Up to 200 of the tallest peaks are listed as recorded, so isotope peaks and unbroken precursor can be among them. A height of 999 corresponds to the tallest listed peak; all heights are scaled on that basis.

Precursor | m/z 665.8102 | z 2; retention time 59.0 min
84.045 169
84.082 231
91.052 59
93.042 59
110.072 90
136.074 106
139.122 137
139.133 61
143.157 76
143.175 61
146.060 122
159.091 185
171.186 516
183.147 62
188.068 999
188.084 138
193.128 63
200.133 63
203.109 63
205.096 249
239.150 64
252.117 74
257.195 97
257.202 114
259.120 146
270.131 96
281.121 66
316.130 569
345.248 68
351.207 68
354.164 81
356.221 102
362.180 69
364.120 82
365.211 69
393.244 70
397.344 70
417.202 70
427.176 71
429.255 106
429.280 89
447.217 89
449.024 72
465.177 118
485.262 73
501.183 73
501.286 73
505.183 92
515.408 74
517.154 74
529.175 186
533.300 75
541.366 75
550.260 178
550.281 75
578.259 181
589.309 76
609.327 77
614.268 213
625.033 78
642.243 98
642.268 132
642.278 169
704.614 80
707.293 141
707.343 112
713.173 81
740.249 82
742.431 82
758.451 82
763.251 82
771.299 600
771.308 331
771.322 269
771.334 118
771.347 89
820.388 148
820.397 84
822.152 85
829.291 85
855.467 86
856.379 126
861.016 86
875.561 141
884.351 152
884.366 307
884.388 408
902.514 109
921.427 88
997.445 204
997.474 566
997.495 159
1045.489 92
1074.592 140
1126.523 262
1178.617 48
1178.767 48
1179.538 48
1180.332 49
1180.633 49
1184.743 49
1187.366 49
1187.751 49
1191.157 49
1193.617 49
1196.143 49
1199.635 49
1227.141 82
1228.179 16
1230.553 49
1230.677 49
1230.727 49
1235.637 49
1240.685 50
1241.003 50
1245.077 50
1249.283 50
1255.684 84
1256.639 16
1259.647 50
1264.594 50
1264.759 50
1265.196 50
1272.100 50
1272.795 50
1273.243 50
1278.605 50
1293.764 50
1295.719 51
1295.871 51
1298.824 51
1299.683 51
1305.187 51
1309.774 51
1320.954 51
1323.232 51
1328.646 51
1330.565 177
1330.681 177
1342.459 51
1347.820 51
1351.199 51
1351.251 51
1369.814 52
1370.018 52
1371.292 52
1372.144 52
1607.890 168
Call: M(ox)EDHLEILEW (prob. 98%)
Theoretical neutral mass: 1329.5911 Da | Error: +11.1 ppm | Explained intensity: 25% | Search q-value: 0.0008
Ion assignments:
205.096  y_1 +W
447.217  y_3 +LE
529.175  b_4
642.243  b_5 +L
771.299  b_6 +E
884.388  b_7 +I
997.474  b_8 +L
1126.523  b_9 +E
316.130  y_2-H2O
465.177  b_4-CH4SO
578.259  b_5-CH4SO
820.388  b_7-CH4SO
364.120  a_3
356.221  internal-LEI
485.262  internal-EILE
84.045  imm E-H2O
110.072  imm H
159.091  imm W

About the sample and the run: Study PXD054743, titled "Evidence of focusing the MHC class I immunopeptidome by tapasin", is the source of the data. The sample originates from Homo sapiens. Sample conditions: strain: LCL 721.220; material: B-lymphoblast cell line; genotype: HLA-B*44:02 with tapasin; extract: MHC class I immunoaffinity purified peptides, acid eluted; fraction: 7. No digest: the peptides were measured without adding a protease. The spectra were recorded on TripleTOF 5600.